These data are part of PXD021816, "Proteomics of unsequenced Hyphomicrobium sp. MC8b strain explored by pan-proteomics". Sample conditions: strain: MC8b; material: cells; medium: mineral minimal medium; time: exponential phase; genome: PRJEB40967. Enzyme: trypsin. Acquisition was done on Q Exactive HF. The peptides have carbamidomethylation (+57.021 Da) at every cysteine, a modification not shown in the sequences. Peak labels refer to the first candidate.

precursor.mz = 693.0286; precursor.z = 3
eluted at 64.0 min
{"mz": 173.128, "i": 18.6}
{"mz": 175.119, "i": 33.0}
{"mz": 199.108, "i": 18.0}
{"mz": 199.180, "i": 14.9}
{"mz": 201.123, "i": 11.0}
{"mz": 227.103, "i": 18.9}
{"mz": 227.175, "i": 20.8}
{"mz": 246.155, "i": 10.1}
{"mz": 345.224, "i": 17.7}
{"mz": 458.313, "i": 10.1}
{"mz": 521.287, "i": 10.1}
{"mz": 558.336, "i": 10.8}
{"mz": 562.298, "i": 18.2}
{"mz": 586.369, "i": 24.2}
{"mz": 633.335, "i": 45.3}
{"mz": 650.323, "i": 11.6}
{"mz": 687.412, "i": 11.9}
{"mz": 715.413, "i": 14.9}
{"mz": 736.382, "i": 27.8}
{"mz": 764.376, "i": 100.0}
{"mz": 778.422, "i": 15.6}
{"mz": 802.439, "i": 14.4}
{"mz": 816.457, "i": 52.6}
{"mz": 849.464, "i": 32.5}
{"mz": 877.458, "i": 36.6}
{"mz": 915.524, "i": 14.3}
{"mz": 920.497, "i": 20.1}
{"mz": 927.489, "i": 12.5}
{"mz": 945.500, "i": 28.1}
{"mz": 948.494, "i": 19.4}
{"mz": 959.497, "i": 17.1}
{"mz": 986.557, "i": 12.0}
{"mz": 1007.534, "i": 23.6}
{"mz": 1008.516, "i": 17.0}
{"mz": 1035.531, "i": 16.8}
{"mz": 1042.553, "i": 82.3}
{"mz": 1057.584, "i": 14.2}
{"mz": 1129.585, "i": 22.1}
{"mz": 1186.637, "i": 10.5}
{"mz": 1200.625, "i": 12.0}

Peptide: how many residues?
Residues: 18.

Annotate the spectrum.
y1+ 175.119, int(PE-CO) 199.108, int(PE) 227.103, y3+ 345.224, y4+ 458.313, b4+ 562.298, y5+ 586.369, b5+ 633.335, y6+ 715.413, a6+ 736.382, b6+ 764.376, y7+ 816.457, a7+ 849.464, b7+ 877.458, a8+ 920.497, y8-H2O+ 927.489, y8+ 945.500, b8+ 948.494, a9+ 1007.534, b9+ 1035.531, y9+ 1042.553, y10+ 1129.585, y11+ 1200.625

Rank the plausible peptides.
RIYEAMLASPETEQLGLR (99%)